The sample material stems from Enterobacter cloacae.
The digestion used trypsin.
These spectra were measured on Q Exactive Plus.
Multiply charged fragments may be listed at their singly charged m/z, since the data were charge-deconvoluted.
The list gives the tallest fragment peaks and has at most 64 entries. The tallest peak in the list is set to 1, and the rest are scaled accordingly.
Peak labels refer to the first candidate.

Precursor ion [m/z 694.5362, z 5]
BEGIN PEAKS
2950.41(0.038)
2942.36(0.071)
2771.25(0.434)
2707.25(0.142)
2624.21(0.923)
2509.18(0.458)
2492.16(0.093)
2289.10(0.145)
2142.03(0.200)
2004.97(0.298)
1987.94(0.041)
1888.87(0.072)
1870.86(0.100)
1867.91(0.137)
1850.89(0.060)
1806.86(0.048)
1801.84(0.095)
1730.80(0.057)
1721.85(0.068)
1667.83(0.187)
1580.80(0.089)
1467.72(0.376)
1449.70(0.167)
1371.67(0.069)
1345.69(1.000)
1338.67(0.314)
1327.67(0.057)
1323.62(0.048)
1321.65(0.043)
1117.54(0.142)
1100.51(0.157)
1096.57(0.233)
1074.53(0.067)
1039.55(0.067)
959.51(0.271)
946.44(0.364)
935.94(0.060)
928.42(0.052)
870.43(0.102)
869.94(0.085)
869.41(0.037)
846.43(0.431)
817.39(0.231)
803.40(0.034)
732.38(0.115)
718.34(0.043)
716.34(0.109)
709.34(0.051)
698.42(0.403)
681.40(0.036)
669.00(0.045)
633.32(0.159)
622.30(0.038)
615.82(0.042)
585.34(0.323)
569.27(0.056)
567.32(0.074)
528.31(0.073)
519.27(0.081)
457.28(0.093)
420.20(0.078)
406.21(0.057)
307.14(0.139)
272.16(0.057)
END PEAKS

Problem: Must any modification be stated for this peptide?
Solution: Yes, it has oxidation on M8.

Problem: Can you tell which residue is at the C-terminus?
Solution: R = arginine.

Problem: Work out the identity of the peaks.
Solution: 420.20: y3, 519.27: y4, 633.32: y5, 732.38: y6, 846.43: y7, 959.51: y8, 1096.57: y9, 1338.67: y12, 1467.72: y13, 1580.80: y14, 1667.83: y15, 869.94: y16²⁺, 1867.91: y17, 2004.97: y18, 669.00: y18³⁺, 2142.03: y19, 2289.10: y20, 2509.18: y22, 2624.21: y23, 2771.25: y24, 457.28: b4, 528.31: b5, 585.34: b6, 698.42: b7, 1730.80: b15, 1801.84: b16, 1888.87: b17, 2950.41: b27, 1321.65: y12-NH3, 1449.70: y13-H2O, 1721.85: y16-NH3, 1850.89: y17-NH3, 1987.94: y18-NH3, 2707.25: y24-CH4SO, 567.32: b6-H2O, 1870.86: b17-H2O, 2492.16: b23-H2O, 272.16: int ASI

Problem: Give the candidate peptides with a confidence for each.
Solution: KTNLAGLM(ox)DGYFHHEASIEGGQHLNVNVMNR 0.99

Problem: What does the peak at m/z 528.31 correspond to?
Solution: The signal at m/z 528.31 corresponds to b5, namely the first 5 residues (KTNLA), charge 1+.